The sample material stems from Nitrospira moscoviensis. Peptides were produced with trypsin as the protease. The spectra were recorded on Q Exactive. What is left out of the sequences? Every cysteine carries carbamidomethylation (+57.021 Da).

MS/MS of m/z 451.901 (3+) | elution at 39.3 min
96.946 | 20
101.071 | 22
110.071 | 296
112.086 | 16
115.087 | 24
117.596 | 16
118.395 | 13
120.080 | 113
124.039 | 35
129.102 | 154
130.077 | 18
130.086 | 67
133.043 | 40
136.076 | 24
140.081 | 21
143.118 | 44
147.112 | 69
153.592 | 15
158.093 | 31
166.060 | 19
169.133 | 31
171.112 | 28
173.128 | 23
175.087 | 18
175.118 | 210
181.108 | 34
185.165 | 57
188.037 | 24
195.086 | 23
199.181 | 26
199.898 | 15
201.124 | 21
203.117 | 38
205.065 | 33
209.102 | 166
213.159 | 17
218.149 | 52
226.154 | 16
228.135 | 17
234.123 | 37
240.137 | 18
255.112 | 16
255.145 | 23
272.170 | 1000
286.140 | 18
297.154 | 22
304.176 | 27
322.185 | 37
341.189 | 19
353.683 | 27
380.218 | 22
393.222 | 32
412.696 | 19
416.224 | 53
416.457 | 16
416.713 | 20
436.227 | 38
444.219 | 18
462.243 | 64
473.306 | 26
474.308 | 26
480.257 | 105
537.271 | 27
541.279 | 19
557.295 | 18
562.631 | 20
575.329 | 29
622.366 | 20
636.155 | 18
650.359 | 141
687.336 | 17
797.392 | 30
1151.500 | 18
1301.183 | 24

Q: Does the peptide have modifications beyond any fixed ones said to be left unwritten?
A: Yes (oxidation on M8).

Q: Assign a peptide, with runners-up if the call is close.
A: HAIASLGM(ox)IGDPR [0.99]

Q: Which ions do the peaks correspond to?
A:
mz,ion
110.07,imm H
112.09,imm R-NH3
143.12,internal LG-CO
158.09,y1-NH3+
171.11,internal LG
173.13,internal SL-CO
175.12,y1+
181.11,a2+
201.12,internal SL
205.07,internal GM(ox)
209.10,b2+
255.15,y2-NH3+
272.17,y2+
286.14,internal IGD
304.18,b3-H2O+
322.19,b3+
393.22,b4+
444.22,y4+
462.24,b5-H2O+
480.26,b5+
575.33,b6-H2O+
622.37,a7+
650.36,b7+
797.39,b8+

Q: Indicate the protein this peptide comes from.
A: HEAT repeat domain-containing protein (NITMOv2_4500, A0A0K2GJ22), residues 277 to 289.